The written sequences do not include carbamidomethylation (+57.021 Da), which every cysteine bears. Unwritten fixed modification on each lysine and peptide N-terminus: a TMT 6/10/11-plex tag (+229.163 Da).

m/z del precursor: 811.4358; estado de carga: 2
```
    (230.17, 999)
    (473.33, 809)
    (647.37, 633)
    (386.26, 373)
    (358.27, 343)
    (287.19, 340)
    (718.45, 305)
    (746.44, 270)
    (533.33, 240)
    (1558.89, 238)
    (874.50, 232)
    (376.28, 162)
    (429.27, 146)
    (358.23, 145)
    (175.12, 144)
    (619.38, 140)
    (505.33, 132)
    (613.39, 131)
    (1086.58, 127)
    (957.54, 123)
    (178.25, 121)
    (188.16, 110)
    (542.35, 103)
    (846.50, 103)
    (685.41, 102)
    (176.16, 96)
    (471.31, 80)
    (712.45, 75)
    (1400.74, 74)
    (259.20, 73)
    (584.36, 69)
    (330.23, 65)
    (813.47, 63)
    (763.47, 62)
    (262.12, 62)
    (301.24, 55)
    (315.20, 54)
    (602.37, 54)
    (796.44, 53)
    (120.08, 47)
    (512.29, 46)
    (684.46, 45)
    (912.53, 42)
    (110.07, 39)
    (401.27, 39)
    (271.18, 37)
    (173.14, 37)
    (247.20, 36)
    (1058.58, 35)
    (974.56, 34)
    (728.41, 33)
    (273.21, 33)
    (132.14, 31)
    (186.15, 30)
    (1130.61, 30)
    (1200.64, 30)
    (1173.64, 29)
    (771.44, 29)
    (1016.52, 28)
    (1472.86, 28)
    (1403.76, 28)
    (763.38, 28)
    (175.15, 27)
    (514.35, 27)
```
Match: QALAVM(ox)SCEVLR
How sure: very likely
Elemental formula: C65[13C]4H121N18[15N]O21S2; Theoretical neutral mass: 1620.8530 Da; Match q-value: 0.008; Precursor neutral mass: 1620.857 Da; Order not fixed by the main ion series: S7-L11
Peak identities: y(1) (175.12), y(6) (763.38), b(1) (358.23), b(2) (429.27), b(3) (542.35), b(4) (613.39), b(5) (712.45), y(2)-NH3 (271.18), y(9)-CH4SO (1016.52), y(11)-CH4SO (1200.64), a(1) (330.23), a(2) (401.27), a(3) (514.35), a(5) (684.46), intact tag (230.17)

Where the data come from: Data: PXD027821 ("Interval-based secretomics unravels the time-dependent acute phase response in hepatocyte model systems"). The sample material stems from Homo sapiens. Cleaved with trypsin. The mass spectrometer was Q Exactive.